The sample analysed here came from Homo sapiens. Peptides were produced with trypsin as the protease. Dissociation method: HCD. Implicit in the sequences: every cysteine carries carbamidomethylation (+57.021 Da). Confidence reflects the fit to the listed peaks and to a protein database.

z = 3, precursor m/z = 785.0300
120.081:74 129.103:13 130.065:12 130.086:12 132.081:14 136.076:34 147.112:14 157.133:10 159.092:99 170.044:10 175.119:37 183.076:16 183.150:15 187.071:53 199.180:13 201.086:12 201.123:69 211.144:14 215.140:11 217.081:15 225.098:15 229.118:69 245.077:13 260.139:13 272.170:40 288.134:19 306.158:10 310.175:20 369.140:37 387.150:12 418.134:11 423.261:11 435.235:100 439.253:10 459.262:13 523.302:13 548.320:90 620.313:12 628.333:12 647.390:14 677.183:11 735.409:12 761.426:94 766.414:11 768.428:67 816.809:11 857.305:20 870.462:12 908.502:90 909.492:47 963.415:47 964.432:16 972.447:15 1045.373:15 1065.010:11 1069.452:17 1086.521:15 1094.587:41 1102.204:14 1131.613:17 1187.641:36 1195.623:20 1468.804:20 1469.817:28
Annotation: 175.119 -> y1; 272.170 -> y2; 435.235 -> y3; 548.320 -> y4; 647.390 -> y5; 761.426 -> y6; 908.502 -> y7; 1094.587 -> y8; 1195.623 -> y9; 245.077 -> b2; 1045.373 -> b10; 217.081 -> a2; 183.076 -> internal EA-H2O; 187.071 -> internal EG; 201.086 -> internal EA; 215.140 -> internal IT; 260.139 -> internal TW-CO; 288.134 -> internal TW; 120.081 -> imm(F); 136.076 -> imm(Y); 159.092 -> imm(W)
Peptide candidates:
* DEGGN[Deamidated]QQDEAITWFNVIYPR (low)
* DEGGNQQ[Deamidated]DEAITWFNVIYPR (very low)
* DEGGNQ[Deamidated]QDEAITWFNVIYPR (very low)
The fragments leave the site open.
Source protein: Bifunctional arginine demethylase and lysyl-hydroxylase JMJD6 (JMJD6, Q6NYC1) | Taxon: Homo sapiens | Measured neutral mass: 2352.068 Da